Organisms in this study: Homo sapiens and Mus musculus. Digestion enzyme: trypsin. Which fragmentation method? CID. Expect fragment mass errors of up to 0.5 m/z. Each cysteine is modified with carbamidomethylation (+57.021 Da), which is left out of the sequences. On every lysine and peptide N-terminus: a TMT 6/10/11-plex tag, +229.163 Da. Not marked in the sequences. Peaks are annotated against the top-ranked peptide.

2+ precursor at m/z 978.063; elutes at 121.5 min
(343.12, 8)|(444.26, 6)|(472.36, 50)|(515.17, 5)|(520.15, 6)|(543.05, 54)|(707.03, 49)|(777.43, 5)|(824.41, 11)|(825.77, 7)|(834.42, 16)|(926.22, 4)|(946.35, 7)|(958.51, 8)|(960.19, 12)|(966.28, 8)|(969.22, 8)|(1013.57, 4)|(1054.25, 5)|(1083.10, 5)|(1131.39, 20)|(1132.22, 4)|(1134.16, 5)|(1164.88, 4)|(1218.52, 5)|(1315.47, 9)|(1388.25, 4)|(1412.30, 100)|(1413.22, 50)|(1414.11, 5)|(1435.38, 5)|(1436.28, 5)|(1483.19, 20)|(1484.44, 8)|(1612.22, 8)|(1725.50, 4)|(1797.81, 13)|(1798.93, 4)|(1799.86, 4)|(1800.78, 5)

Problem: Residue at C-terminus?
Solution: That is lysine (K).

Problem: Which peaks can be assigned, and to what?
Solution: 520.15 -> y3 +GSK, 777.43 -> y6 +SGL, 834.42 -> y7 +G, 1131.39 -> y10 +PSL, 1218.52 -> y11 +S, 1315.47 -> y12 +P, 1412.30 -> y13 +P, 707.03 -> y13²⁺, 343.12 -> b1 +L, 472.36 -> b2 +E, 543.05 -> b3 +A, 824.41 -> b6 +PPS, 444.26 -> a2, 515.17 -> a3, 969.22 -> precursor-H2O²⁺, 1132.22 -> y10 isotope, 1413.22 -> y13 isotope

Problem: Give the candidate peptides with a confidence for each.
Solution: LEAPPSPSLGSGLGSK
Reliability: 99%

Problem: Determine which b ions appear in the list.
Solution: b1, b2, b3 and b6.